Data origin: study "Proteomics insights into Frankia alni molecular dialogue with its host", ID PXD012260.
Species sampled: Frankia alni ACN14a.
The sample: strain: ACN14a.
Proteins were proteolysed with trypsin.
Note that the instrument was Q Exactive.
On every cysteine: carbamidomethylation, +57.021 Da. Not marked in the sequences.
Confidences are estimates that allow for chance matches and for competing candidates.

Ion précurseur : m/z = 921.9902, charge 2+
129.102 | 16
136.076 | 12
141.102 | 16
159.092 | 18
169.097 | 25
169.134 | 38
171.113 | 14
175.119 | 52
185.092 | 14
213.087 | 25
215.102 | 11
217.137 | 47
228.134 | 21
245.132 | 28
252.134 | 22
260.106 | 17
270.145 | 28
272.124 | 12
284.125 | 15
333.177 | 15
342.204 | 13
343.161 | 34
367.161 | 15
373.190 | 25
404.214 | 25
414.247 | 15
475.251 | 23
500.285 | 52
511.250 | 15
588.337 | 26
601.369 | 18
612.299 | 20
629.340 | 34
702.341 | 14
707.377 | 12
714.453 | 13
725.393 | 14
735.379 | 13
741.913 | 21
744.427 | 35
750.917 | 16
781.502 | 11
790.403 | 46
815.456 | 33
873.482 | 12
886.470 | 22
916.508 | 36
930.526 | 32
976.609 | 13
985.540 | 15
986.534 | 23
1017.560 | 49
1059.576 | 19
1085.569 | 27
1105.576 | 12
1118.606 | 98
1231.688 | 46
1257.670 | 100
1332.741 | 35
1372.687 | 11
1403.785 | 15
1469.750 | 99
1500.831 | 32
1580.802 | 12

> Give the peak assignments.
333.177 -> y3 +ADK, 404.214 -> y4 +A, 475.251 -> y5 +A, 588.337 -> y6 +L, 744.427 -> y8 +GV, 815.456 -> y9 +A, 916.508 -> y10 +T, 1017.560 -> y11 +T, 1118.606 -> y12 +T, 1231.688 -> y13 +L, 1332.741 -> y14 +T, 1403.785 -> y15 +A, 1500.831 -> y16 +P, 750.917 -> y16²⁺, 886.470 -> y19²⁺ +GVD, 228.134 -> b3 +AGV, 343.161 -> b4 +D, 511.250 -> b6 +PA, 612.299 -> b7 +T, 129.102 -> y1-H2O, 741.913 -> y16-H2O²⁺, 707.377 -> b8-H2O, 141.102 -> internal PA-CO, 169.097 -> internal PA, 185.092 -> internal DP-CO, 213.087 -> internal DP, 215.102 -> internal VD, 252.134 -> internal PAT-H2O, 270.145 -> internal PAT, 272.124 -> internal GVD, 284.125 -> internal DPA

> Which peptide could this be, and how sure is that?
1. AGVDPATLTTTAGVLAAADK [firm]

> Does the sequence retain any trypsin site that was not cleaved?
No missed sites.

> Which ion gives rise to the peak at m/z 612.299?
The signal at m/z 612.299 corresponds to b7, namely the first 7 residues (AGVDPAT), charge 1+.